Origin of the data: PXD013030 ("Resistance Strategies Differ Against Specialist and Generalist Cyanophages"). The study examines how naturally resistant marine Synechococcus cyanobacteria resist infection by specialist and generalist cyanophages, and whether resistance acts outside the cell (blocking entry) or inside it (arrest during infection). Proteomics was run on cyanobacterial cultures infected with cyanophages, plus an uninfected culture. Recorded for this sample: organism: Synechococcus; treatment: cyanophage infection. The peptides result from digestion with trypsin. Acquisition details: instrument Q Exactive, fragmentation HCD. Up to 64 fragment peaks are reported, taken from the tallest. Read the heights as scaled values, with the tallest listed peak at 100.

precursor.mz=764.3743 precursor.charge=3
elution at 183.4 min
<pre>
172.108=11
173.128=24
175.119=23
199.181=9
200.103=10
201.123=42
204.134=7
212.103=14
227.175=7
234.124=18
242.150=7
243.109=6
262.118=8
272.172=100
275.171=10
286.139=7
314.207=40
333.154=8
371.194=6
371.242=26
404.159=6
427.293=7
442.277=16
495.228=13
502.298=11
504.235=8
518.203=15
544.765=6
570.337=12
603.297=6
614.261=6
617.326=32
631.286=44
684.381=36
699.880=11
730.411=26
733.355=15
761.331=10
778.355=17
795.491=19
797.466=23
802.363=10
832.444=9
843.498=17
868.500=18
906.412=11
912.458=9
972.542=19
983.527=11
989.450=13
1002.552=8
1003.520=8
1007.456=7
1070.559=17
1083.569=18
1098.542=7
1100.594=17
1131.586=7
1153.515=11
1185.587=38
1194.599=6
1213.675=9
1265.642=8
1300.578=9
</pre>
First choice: (cam)-AAGM(ox)NLFQTVDSDALNQAVPR (0.60)
Observed mass: 2290.101 Da
What each peak is:
y2: 272.172
b6: 631.286
internal TV: 201.123
y11: 1185.587
y6: 684.381
y3: 371.242
internal TV-CO: 173.128
y7: 797.466
y1: 175.119
y8: 868.500
b7: 778.355
y10: 1070.559
y4: 442.277
b5: 518.203
b9-H2O: 989.450
y5: 570.337
b8: 906.412
y9: 983.527
a2: 172.108
b2: 200.103
b7-NH3: 761.331
b9: 1007.456
b6-NH3: 614.261
internal NQ: 243.109
b4: 404.159